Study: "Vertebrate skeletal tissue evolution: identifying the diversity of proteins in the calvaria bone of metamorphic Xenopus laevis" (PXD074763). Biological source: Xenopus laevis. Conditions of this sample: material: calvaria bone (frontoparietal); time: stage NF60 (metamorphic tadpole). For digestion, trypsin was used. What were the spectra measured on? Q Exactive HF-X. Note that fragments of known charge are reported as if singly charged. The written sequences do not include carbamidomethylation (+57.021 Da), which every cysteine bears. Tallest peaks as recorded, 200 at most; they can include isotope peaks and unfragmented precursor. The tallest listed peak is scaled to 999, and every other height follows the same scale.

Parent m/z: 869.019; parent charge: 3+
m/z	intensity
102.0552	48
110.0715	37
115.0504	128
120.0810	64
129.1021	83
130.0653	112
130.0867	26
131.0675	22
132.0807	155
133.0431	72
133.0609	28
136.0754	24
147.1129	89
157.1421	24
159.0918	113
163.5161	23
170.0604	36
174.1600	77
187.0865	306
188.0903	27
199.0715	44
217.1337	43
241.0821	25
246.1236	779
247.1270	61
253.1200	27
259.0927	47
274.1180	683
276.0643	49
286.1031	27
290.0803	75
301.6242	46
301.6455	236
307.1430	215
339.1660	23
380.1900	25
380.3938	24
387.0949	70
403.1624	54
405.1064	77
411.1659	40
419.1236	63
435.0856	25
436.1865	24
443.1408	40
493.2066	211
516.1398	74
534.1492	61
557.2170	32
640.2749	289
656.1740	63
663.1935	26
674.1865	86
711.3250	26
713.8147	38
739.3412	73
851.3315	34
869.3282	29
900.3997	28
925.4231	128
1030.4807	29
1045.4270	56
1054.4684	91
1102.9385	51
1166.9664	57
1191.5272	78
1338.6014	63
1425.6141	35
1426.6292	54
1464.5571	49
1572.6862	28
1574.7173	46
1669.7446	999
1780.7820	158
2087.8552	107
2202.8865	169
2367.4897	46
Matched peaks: y13 at 1669.7446 | a2 at 246.1236 | b2 at 274.1180 | y5 at 640.2749 | y2 at 307.1430 | y4 at 493.2066 | y17 at 2202.8865 | y14-H2O at 1780.7820 | y7 at 925.4231 | imm W at 159.0918 | y16 at 2087.8552 | y8 at 1054.4684 | y1 at 147.1129 | y1-H2O at 129.1021 | y9 at 1191.5272 | internal EDC at 405.1064 | internal CE at 290.0803 | y6 at 739.3412 | imm C(cam) at 133.0431 | internal EDC-H2O at 387.0949 | imm F at 120.0810 | y10 at 1338.6014 | internal CEE at 419.1236 | a2 13C at 247.1270 | internal EDCE at 534.1492 | b3 at 403.1624 | y11 13C at 1426.6292 | internal DC at 276.0643 | imm E at 102.0552 | internal EE at 259.0927 | imm H at 110.0715 | y11 at 1425.6141 | y12 at 1572.6862 | y1-NH3 at 130.0867 | internal EE-H2O at 241.0821 | y3 at 436.1865
Peptide: SWEDCEEPFSFHEWVFGECK [0.98]
Matched intensity: 69%
Precursor neutral mass: 2604.035 Da
Residues the ladder does not order: S1-W2, C5-E7